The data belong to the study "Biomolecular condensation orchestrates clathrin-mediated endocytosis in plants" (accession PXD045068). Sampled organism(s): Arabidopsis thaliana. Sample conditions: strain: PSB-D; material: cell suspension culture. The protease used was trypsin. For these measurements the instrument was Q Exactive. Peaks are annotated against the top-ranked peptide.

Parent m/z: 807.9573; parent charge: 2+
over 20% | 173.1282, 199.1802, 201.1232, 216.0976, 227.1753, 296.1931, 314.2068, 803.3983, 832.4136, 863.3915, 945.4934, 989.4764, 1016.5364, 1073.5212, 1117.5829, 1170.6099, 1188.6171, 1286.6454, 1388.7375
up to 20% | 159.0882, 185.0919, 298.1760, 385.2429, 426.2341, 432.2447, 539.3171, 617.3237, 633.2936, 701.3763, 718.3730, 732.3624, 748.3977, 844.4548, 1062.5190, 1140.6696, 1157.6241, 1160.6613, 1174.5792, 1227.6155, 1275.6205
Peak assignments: y12 1188.6171, y11 1117.5829, y14 1388.7375, y9 945.4934, a2 199.1802, b2 227.1753, y8 832.4136, y10 1016.5364, b3-H2O 296.1931, b3 314.2068, y12-H2O 1170.6099, internal IS 201.1232, internal IS-CO 173.1282, y6 617.3237, y7 718.3730, y4 432.2447, internal ISIA 385.2429
Best match: LISIATAINTGQGDLK (confidence 99%)
Mods: none
Explained intensity: 57%
Cleavages seen: 10 of 15
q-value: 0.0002
Neutral mass: 1613.900 Da
Looks chimeric with: TNIPSIWAVGDATNR [z=2] - b2 216.0976, b4 426.2341, y6 633.2936, y7 732.3624, y8 803.3983, y9 989.4764, y12 1286.6454